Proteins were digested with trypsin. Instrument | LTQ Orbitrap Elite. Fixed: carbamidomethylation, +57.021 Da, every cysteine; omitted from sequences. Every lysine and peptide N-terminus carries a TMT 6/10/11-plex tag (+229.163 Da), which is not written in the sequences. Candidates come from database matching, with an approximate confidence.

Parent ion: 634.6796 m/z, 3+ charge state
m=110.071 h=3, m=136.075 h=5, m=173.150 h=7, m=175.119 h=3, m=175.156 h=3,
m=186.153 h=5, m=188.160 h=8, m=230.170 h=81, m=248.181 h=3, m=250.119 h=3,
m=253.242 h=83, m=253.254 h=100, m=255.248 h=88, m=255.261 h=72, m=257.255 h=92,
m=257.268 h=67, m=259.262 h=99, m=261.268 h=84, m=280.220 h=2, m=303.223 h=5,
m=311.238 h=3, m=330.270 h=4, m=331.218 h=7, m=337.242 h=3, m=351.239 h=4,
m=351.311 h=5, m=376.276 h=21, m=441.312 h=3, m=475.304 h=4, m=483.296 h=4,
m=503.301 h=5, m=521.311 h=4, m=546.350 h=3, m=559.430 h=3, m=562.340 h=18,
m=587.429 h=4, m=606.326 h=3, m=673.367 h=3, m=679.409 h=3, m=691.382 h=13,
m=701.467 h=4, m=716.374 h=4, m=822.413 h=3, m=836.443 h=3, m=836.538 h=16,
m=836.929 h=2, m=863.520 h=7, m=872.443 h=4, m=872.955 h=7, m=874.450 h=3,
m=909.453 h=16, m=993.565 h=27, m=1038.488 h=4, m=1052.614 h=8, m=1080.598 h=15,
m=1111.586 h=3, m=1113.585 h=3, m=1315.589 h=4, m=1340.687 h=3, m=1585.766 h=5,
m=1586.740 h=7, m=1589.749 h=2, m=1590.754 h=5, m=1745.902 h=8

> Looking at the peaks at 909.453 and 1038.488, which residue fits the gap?
The distance between the peaks is 129.035, which fits the residue mass of glutamate (E), 129.043.

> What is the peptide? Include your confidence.
KNYESMEGEK
Reliability: near certain

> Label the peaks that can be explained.
136.075  immonium Y
230.170  cleaved tag
351.239  b2++
376.276  y1
559.430  a1
562.340  y3
587.429  b1
606.326  b6++
673.367  y4-H2O
691.382  y4
701.467  b2
822.413  y5
836.538  a3
909.453  y6
993.565  b4
1038.488  y7
1052.614  a5
1080.598  b5
1315.589  y9
1340.687  b7

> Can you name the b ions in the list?
b1, b2, b4, b5, b6 and b7.

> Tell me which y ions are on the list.
y1, y3, y4, y5, y6, y7 and y9.

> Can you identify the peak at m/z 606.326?
The peak at m/z 606.326 is assigned to b6++, which represents the first 6 residues (KNYESM), charge 2+.